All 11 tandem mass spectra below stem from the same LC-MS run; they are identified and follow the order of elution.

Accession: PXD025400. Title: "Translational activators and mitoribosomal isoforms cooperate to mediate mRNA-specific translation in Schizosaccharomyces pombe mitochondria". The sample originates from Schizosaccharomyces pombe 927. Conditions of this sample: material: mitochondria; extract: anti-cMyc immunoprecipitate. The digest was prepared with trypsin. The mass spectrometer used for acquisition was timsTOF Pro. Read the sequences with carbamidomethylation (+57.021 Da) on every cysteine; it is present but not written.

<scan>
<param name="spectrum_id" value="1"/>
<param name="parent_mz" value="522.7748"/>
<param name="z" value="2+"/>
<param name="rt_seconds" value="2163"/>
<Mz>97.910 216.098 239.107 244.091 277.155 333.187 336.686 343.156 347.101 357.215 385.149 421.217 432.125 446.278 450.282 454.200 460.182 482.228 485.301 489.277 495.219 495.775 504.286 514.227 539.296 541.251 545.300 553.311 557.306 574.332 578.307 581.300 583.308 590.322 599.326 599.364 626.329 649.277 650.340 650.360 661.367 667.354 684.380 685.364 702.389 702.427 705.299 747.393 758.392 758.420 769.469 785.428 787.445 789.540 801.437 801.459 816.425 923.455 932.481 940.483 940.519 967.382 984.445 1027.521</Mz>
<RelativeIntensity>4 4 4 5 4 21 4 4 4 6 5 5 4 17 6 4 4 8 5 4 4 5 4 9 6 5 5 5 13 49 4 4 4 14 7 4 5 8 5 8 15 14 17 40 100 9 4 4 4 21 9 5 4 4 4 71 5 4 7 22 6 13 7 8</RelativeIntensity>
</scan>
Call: NEVQQLSAR (confidence 0.99)
Fragment matches: 333.19 = y3, 446.28 = y4, 574.33 = y5, 702.39 = y6, 801.46 = y7, 244.09 = b2, 343.16 = b3, 557.31 = y5-NH3, 684.38 = y6-H2O, 685.36 = y6-NH3, 454.20 = b4-NH3, 216.10 = a2

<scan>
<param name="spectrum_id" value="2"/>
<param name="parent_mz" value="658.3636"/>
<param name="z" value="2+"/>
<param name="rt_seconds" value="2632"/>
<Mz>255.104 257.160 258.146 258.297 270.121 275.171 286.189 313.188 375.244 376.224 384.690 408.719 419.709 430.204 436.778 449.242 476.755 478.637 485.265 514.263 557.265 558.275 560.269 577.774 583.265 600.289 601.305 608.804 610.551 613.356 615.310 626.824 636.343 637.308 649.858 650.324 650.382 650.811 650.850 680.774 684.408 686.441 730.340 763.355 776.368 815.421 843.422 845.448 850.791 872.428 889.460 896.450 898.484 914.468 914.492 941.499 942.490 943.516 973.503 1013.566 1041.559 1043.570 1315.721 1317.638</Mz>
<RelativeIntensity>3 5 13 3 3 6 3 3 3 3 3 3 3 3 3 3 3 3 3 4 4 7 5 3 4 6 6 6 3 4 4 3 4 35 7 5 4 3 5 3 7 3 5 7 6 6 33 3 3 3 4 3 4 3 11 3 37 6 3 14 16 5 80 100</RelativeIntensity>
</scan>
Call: TLDDREIVVQK (confidence 0.95)
Fragment matches: 275.17 = y2, 730.34 = b6, 843.42 = b7, 942.49 = b8, 1041.56 = b9, 257.16 = y2-H2O, 258.15 = y2-NH3, 815.42 = a7, 914.49 = a8, 1013.57 = a9, 649.86 = parent-NH3++, 1315.72 = parent, 514.26 = internal DREI

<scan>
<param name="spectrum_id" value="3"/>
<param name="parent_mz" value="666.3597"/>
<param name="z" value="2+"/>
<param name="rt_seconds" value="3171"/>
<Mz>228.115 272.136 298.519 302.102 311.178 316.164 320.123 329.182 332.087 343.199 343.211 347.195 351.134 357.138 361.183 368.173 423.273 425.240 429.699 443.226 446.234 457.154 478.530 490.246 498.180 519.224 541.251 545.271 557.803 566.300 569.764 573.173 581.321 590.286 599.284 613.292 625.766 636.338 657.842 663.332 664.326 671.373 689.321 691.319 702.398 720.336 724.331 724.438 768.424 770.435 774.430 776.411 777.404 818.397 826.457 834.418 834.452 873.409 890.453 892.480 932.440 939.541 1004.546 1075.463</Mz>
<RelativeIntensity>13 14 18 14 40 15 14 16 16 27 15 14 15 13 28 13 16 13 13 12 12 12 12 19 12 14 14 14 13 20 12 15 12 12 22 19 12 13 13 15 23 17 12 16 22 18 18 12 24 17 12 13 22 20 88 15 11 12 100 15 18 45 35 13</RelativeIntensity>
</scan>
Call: VTQLGGLM[Oxidation]VQNR (confidence 0.90)
Fragment matches: 663.33 = y5, 776.41 = y6, 890.45 = y8, 566.30 = y10++, 329.18 = b3, 272.14 = y2-NH3, 826.46 = y8-CH4SO, 939.54 = y9-CH4SO, 425.24 = b4-NH3, 657.84 = parent-NH3++

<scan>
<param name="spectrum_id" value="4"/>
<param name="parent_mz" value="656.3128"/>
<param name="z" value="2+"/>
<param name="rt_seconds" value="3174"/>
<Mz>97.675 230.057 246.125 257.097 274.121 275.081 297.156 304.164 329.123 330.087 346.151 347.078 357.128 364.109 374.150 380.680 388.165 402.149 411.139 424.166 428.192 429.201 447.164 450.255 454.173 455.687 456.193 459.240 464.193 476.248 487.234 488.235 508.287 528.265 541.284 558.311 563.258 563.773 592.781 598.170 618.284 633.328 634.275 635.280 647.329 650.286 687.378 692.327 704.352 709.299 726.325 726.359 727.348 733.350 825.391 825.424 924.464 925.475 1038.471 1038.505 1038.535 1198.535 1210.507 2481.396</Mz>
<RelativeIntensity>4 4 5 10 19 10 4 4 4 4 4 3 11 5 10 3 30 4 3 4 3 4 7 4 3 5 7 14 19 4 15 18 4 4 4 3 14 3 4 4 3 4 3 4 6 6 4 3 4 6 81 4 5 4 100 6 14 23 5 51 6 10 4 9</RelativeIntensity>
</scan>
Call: ICNVVYVCER (confidence 0.99)
Fragment matches: 304.16 = y2, 464.19 = y3, 563.26 = y4, 726.33 = y5, 825.39 = y6, 924.46 = y7, 1038.51 = y8, 1198.54 = y9, 274.12 = b2, 388.17 = b3, 487.23 = b4, 447.16 = y3-NH3, 709.30 = y5-NH3, 246.13 = a2, 459.24 = a4, 275.08 = internal CN, 374.15 = internal CNV, 476.25 = internal NVVY

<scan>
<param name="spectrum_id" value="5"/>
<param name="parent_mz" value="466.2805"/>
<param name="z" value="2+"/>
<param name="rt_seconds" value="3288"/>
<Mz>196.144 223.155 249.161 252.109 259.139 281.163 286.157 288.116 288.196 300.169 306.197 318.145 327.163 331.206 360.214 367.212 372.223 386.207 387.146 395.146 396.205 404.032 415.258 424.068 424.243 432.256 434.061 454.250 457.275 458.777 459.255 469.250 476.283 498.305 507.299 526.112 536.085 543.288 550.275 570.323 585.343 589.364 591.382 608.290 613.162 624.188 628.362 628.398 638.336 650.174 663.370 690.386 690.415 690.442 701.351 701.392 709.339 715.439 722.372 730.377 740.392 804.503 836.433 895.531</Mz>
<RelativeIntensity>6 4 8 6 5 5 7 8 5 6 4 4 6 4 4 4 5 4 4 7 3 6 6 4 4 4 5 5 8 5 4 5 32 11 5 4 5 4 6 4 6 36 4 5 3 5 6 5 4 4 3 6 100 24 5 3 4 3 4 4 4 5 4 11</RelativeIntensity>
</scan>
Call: QITISTLR (confidence 0.90)
Fragment matches: 476.28 = y4, 589.36 = y5, 690.42 = y6, 372.22 = y3-NH3, 459.26 = y4-NH3, 457.28 = parent-H2O++, 415.26 = internal ITIS

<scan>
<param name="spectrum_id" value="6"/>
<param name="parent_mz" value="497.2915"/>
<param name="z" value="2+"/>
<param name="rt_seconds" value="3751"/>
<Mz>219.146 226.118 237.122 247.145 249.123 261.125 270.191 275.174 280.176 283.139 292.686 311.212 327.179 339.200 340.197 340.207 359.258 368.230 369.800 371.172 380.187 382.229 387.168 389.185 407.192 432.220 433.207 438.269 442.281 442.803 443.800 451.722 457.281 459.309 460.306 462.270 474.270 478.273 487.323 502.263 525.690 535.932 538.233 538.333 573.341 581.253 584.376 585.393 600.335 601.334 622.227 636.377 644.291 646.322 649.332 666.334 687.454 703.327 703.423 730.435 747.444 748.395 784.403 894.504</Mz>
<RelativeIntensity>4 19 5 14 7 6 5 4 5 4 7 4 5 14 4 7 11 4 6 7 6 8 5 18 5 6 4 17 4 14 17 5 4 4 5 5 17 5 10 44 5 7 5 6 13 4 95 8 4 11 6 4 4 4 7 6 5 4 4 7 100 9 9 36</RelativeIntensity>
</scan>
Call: VFYPQIVK (confidence 0.99)
Fragment matches: 487.32 = y4, 584.38 = y5, 747.44 = y6, 894.50 = y7, 247.15 = b2, 748.40 = b6, 219.15 = a2, 339.20 = internal PQI, 389.19 = internal YPQ, 438.27 = internal PQIV, 502.26 = internal YPQI

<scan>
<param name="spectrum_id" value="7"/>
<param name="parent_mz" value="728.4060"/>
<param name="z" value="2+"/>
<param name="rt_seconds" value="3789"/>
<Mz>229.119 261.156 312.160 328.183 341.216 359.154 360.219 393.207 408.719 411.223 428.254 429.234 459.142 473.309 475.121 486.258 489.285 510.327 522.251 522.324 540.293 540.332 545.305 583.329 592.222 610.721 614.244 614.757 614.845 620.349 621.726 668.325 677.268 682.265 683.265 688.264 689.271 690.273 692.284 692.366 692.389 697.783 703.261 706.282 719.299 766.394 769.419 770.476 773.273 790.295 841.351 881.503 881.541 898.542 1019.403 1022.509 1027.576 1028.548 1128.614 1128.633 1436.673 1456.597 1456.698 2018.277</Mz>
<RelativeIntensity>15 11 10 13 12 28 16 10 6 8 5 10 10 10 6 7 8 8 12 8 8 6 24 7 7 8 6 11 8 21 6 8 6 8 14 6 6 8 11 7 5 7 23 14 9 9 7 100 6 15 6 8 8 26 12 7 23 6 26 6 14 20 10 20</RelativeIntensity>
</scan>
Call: EVVTEQPSILVGGK (confidence 0.99)
Fragment matches: 261.16 = y3, 360.22 = y4, 473.31 = y5, 770.48 = y8, 898.54 = y9, 1027.58 = y10, 1128.63 = y11, 229.12 = b2, 328.18 = b3, 429.23 = b4, 881.50 = y9-NH3, 411.22 = b4-H2O, 668.33 = b6-H2O, 359.15 = internal TEQ, 510.33 = internal PSILV

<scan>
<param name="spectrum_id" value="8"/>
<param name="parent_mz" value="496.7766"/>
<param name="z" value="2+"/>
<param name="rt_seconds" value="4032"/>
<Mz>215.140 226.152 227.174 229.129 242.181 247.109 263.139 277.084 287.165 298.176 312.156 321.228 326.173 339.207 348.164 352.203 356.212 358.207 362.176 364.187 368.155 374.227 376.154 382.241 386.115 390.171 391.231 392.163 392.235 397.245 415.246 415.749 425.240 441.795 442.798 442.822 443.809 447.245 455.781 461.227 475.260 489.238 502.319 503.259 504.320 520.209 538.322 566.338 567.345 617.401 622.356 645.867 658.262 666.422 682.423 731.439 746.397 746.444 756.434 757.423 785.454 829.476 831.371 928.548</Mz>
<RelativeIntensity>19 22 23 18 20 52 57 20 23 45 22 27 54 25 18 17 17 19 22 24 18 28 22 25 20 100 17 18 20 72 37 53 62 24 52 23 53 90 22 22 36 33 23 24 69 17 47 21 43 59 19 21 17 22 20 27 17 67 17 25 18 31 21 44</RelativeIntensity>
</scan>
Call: VM[Oxidation]EILKPF (confidence 0.99)
Fragment matches: 263.14 = y2, 391.23 = y3, 504.32 = y4, 617.40 = y5, 746.44 = y6, 447.25 = y7++, 247.11 = b2, 376.15 = b3, 489.24 = b4, 829.48 = y7-CH4SO, 415.25 = y7-CH4SO++, 312.16 = b3-CH4SO, 425.24 = b4-CH4SO, 538.32 = b5-CH4SO, 666.42 = b6-CH4SO, 348.16 = a3, 390.17 = internal M[Oxidation]EI

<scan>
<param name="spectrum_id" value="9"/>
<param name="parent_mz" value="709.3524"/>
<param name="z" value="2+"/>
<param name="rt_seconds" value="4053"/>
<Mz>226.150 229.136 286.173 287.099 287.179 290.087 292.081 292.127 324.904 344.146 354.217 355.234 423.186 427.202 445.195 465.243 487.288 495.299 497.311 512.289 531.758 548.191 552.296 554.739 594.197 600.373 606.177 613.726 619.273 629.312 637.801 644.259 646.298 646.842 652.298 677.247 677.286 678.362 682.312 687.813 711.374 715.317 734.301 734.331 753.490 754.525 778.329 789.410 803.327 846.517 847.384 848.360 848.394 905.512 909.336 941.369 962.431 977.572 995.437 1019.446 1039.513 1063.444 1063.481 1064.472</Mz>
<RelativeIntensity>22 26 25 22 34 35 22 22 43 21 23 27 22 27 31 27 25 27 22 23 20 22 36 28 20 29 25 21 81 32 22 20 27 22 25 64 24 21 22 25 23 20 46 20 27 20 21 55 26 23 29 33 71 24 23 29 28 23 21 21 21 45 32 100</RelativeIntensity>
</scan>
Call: AVAITDIDPDMEK (confidence 0.90)
Fragment matches: 619.27 = y5, 734.30 = y6, 847.38 = y7, 1063.44 = y9, 355.23 = b4

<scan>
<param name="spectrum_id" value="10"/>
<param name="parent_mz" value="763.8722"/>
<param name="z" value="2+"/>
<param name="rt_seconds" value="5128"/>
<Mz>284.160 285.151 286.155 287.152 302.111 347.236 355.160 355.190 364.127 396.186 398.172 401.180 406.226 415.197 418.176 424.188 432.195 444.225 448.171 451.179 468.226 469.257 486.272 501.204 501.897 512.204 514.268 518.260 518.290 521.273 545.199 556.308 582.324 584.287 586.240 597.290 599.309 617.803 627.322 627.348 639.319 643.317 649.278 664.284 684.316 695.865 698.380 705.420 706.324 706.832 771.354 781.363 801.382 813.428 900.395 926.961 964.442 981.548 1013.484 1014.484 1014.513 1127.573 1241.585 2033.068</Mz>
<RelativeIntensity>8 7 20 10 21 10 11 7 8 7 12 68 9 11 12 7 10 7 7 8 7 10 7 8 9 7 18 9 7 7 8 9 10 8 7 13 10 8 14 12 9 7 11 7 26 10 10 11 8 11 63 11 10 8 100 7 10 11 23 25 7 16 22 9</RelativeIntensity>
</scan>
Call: VWDILESSFESSK (confidence 0.99)
Fragment matches: 597.29 = y5, 684.32 = y6, 771.35 = y7, 900.40 = y8, 1013.48 = y9, 1241.59 = y11, 286.16 = b2, 401.18 = b3, 514.27 = b4, 627.35 = b5, 486.27 = a4, 415.20 = internal WDI, 451.18 = internal ESSF, 1014.48 = y9 M+1

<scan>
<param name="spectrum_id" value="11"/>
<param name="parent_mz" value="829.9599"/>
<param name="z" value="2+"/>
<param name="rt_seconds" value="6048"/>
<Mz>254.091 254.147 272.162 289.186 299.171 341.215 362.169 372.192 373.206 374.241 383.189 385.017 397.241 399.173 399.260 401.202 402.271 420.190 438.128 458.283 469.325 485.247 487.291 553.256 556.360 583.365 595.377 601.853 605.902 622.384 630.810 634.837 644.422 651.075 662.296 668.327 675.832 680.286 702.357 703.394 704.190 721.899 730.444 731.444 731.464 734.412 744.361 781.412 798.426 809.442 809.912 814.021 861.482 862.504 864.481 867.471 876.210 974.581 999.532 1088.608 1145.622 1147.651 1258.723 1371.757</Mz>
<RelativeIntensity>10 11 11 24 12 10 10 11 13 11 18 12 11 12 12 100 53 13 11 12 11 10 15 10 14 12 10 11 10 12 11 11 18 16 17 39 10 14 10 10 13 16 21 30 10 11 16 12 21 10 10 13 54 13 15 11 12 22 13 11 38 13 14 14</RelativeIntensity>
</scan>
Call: LSAELGNLMSQILAAK (confidence 0.99)
Fragment matches: 289.19 = y3, 402.27 = y4, 730.44 = y7, 861.48 = y8, 974.58 = y9, 1088.61 = y10, 1145.62 = y11, 1258.72 = y12, 272.16 = b3, 401.20 = b4, 798.43 = b8, 254.15 = b3-H2O, 383.19 = b4-H2O, 668.33 = b7-NH3, 781.41 = b8-NH3, 373.21 = a4